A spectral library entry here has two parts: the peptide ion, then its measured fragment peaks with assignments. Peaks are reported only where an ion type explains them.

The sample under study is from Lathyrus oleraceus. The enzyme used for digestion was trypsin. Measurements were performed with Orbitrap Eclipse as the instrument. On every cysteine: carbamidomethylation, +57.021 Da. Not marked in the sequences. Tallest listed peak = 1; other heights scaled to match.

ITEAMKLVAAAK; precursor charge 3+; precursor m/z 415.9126
```
129.102:1.00 <y1-H2O>
130.086:0.38 <y1-NH3>
147.113:0.45 <y1>
173.092:0.14 <int(EA-CO)>
187.144:0.40 <a2>
197.128:0.10 <b2-H2O>
201.087:0.11 <int(EA)>
203.102:0.50 <int(TE-CO)>
215.139:0.14 <b2>
218.150:0.39 <y2>
231.098:0.53 <int(TE)>
260.143:0.14 <int(MK)>
289.187:0.19 <y3>
302.135:0.50 <int(TEA)>
350.739:0.11 <y7(2+)>
360.224:0.44 <y4>
444.264:0.11 <int(AMKL)>
451.778:0.30 <y9(2+)>
459.292:0.41 <y5>
507.294:0.25 <y10-H2O(2+)>
516.300:0.21 <y10(2+)>
566.823:0.49 <y11(2+)>
572.376:0.70 <y6>
674.352:0.11 <b6>
700.470:0.53 <y7>
831.510:0.30 <y8>
902.546:0.41 <y9>
```
Match confidence: 0.99

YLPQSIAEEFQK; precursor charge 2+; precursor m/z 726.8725
```
120.081:0.07 <F immonium>
129.102:0.08 <y1-H2O>
130.086:0.04 <y1-NH3>
136.075:0.37 <Y immonium>
147.113:0.08 <y1>
198.124:0.14 <int(PQ-CO)>
226.118:0.50 <int(PQ)>
249.160:0.47 <a2>
258.145:0.07 <y2-NH3>
275.172:0.07 <y2>
277.155:0.09 <b2>
295.141:0.07 <int(PQS-H2O)>
313.151:0.18 <int(PQS)>
422.240:0.14 <y3>
426.235:0.05 <int(LPQS)>
497.271:0.04 <int(PQSIA)>
531.267:0.13 <y9-H2O(2+)>
551.282:0.13 <y4>
579.793:0.14 <y10-H2O(2+)>
580.286:0.26 <y10-NH3(2+)>
588.799:1.00 <y10(2+)>
626.316:0.05 <int(PQSIAE)>
680.326:0.15 <y5>
751.362:0.41 <y6>
864.445:0.19 <y7>
933.464:0.04 <y8-H2O>
951.477:0.94 <y8>
1062.511:0.14 <y9-NH3>
1079.534:0.20 <y9>
1176.587:0.53 <y10>
```
Match confidence: 0.99

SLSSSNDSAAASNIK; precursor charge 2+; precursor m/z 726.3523
```
129.102:0.04 <y1-H2O>
130.086:0.04 <y1-NH3>
147.076:0.04 <int(SS-CO)>
147.113:0.06 <y1>
157.061:0.04 <int(SS-H2O)>
173.129:1.00 <a2>
175.071:0.05 <int(SS)>
201.123:0.29 <b2>
202.082:0.04 <int(SN)>
260.198:0.04 <y2>
270.145:0.10 <b3-H2O>
288.156:0.11 <b3>
317.110:0.03 <int(SND)>
357.177:0.05 <b4-H2O>
374.241:0.09 <y3>
404.143:0.04 <int(SSND)>
461.273:0.26 <y4>
530.255:0.03 <y11-H2O(2+)>
532.311:0.27 <y5>
603.347:0.32 <y6>
674.385:0.25 <y7>
761.416:0.40 <y8>
876.443:0.28 <y9>
973.459:0.03 <y10-NH3>
990.485:0.28 <y10>
1059.508:0.03 <y11-H2O>
1060.484:0.05 <y11-NH3>
1077.517:0.33 <y11>
1164.550:0.25 <y12>
1233.568:0.04 <y13-H2O>
1234.552:0.03 <y13-NH3>
1251.582:0.37 <y13>
```
Match confidence: 0.99

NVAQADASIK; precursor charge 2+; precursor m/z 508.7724
```
84.044:0.03 <Q-NH3 immonium>
84.081:0.07 <K-NH3 immonium>
86.096:0.12 <L/I immonium>
88.039:0.08 <D immonium>
129.102:0.08 <y1-H2O>
130.086:0.05 <y1-NH3>
147.113:0.08 <y1>
186.124:1.00 <a2>
197.092:0.04 <b2-NH3>
200.103:0.05 <int(AQ)>
214.119:0.20 <b2>
260.197:0.04 <y2>
268.129:0.03 <b3-NH3>
285.156:0.07 <b3>
347.229:0.09 <y3>
386.167:0.04 <int(AQAD)>
418.266:0.14 <y4>
533.293:0.08 <y5>
604.329:0.19 <y6>
714.376:0.04 <y7-H2O>
715.362:0.10 <y7-NH3>
732.388:0.15 <y7>
785.415:0.03 <y8-H2O>
803.424:0.69 <y8>
```
Match confidence: 0.99

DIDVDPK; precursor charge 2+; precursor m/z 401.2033
```
72.080:0.08 <V immonium>
84.080:0.26 <K-NH3 immonium>
86.096:0.40 <L/I immonium>
88.039:0.04 <a1>
129.102:0.24 <y1-H2O>
130.086:0.10 <y1-NH3>
147.113:0.17 <y1>
187.108:0.10 <int(DV-CO)>
201.123:1.00 <a2>
215.103:0.03 <int(DV)>
226.155:0.14 <y2-H2O>
229.118:0.07 <b2>
244.166:0.96 <y2>
330.131:0.03 <int(DVD)>
344.146:0.05 <b3>
458.262:0.03 <y4>
573.288:0.15 <y5>
```
Match confidence: 0.95